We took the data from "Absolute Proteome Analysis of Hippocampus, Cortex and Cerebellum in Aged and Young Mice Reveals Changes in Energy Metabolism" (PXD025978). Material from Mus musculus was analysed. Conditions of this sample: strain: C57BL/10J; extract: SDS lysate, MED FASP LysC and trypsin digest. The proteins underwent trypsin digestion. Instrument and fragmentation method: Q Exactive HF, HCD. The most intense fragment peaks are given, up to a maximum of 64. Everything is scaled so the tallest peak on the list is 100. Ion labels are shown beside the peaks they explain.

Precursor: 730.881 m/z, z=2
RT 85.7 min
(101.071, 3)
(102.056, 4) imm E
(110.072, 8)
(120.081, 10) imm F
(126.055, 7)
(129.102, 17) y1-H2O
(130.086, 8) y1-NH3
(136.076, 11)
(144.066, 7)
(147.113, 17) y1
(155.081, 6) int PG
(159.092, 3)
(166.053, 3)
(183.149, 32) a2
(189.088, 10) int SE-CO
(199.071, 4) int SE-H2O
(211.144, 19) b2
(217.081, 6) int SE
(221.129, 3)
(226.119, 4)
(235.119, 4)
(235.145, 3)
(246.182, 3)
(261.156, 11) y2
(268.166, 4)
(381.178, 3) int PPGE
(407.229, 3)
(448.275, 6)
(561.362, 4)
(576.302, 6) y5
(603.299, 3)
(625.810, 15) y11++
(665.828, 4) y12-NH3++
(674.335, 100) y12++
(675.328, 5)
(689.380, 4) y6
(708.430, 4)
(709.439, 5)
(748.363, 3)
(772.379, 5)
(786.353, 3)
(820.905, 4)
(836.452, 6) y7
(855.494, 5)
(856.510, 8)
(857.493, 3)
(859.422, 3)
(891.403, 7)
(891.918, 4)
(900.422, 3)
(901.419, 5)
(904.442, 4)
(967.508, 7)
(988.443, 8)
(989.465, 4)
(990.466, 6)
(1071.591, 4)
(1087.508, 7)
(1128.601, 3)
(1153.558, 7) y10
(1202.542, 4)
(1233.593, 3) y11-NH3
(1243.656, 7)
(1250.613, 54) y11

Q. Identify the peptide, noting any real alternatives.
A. IPPGEMFLSEVNK, very high, 99%

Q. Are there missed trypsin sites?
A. Missed sites: 0.

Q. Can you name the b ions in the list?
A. b2.

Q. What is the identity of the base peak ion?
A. m/z 674.335 is due to y12++, that is, the last 12 residues (PPGEMFLSEVNK), charge 2+.